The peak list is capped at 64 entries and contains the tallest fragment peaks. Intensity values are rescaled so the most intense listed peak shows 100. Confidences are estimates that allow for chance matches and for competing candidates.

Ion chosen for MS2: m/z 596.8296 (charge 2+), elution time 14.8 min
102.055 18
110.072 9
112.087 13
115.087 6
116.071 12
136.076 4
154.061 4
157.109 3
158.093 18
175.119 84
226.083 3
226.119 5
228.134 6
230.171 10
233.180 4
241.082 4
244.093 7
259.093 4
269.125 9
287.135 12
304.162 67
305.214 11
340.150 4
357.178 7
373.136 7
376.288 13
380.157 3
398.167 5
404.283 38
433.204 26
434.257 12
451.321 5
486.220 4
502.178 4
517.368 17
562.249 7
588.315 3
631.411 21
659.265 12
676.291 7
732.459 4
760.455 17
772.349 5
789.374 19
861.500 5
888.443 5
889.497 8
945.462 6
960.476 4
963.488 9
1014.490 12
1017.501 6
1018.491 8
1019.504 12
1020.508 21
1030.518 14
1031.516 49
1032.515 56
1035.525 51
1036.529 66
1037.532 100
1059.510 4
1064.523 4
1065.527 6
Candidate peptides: {"[TMTpro]-VLNEEER": "99%"}
Theoretical neutral mass: 1191.6420 Da | Share of listed intensity explained: 45% | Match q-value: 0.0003 | Organism: Mus musculus | Precursor neutral mass: 1191.645 Da | Order not shown by the fragments: none
Ions assigned:
  175.119 y_1
  304.162 y_2
  433.204 y_3
  562.249 y_4
  676.291 y_5
  789.374 y_6
  404.283 b_1
  517.368 b_2
  631.411 b_3
  760.455 b_4
  889.497 b_5
  157.109 y_1-H2O
  158.093 y_1-NH3
  287.135 y_2-NH3
  659.265 y_5-NH3
  772.349 y_6-NH3
  376.288 a_1
  732.459 a_4
  861.500 a_5
  588.315 p-NH3 2+
  357.178 internal LNE
  373.136 internal NEE
  486.220 internal LNEE
  502.178 internal NEEE
  102.055 E immonium
  112.087 R-NH3 immonium
  305.214 cleaved tag

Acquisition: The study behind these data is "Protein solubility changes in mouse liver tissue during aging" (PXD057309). Sample organism: Mus musculus. Recorded for this sample: run type: fraction series; material: liver; fraction: 15. Protein digestion was performed with trypsin. Fragmentation was carried out by HCD, with Orbitrap Exploris 480 as the instrument.